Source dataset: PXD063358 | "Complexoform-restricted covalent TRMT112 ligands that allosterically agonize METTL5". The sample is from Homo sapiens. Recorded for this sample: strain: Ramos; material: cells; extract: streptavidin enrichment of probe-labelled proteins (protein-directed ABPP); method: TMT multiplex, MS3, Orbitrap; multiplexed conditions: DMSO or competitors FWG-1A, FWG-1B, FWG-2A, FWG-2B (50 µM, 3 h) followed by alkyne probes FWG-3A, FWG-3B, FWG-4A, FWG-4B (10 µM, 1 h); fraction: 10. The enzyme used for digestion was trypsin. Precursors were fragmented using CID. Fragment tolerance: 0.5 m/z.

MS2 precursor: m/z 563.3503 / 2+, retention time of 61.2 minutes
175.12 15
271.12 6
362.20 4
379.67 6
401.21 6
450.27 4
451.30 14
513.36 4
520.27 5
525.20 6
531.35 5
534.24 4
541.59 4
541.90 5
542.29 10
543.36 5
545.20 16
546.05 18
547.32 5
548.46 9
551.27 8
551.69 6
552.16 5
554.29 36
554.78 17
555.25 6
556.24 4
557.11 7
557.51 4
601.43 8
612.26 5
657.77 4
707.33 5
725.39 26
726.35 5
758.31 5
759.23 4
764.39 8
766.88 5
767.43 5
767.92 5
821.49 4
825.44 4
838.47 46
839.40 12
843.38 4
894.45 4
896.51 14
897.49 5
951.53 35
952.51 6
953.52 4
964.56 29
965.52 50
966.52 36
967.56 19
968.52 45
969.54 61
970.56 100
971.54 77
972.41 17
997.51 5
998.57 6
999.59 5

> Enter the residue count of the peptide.
7 amino acid residues.

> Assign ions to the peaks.
| m/z | ion |
|---|---|
| 175.12 | y1 +R |
| 401.21 | y3 +LI |
| 601.43 | y5 +SL |
| 764.39 | y6 +Y |
| 362.20 | b1 +[+304.2071]-G |
| 525.20 | b2 +Y |
| 612.26 | b3 +S |
| 725.39 | b4 +L |
| 838.47 | b5 +L |
| 951.53 | b6 +I |
| 271.12 | y2-NH3 |
| 707.33 | b4-H2O |
| 554.29 | p-H2O 2+ |
| 726.35 | b4 isotope |
| 839.40 | b5 isotope |
| 952.51 | b6 isotope |

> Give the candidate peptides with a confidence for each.
[+304.2071]-GYSLLIR
Confidence in the match: good

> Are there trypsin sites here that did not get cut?
No.

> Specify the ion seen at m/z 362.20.
For m/z 362.20, the assignment is b1: the first residue (G), charge 1+.